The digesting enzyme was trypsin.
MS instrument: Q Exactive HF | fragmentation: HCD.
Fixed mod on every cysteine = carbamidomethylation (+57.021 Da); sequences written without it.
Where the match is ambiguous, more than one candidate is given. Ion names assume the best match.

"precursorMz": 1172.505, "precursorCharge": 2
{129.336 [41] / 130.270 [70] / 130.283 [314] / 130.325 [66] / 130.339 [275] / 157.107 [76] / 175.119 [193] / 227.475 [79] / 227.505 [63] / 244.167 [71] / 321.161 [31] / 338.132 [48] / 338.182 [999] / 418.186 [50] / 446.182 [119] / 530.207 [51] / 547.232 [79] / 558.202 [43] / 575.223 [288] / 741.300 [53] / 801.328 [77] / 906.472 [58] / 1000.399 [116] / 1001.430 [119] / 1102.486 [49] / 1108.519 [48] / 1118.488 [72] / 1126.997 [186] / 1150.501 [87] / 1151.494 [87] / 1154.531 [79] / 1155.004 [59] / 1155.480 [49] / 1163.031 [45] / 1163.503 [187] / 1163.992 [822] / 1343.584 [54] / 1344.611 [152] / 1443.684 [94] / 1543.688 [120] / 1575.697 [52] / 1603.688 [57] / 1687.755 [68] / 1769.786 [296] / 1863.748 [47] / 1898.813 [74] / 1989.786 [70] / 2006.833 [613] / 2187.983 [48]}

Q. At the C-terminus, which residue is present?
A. R, arginine.

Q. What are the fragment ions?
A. 157.107 [y1-H2O] | 175.119 [y1] | 321.161 [y2-NH3] | 338.182 [y2] | 418.186 [a3] | 446.182 [b3] | 547.232 [a4] | 558.202 [b4-NH3] | 575.223 [b4] | 741.300 [y5] | 801.328 [b6] | 1000.399 [y7] | 1001.430 [b8] | 1102.486 [b9] | 1163.503 [precursor-H2O 2+] | 1163.992 [precursor-NH3 2+] | 1343.584 [y10] | 1344.611 [b11] | 1443.684 [b12] | 1543.688 [y12] | 1603.688 [b13] | 1769.786 [y14] | 1898.813 [y15] | 1989.786 [b16-NH3] | 2006.833 [b16]

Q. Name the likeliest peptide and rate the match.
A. RCEEPESLTLEVCQCDYR
Est. probability: 0.99
Could also be: none close

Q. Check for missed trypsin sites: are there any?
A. 1 skipped, after R1.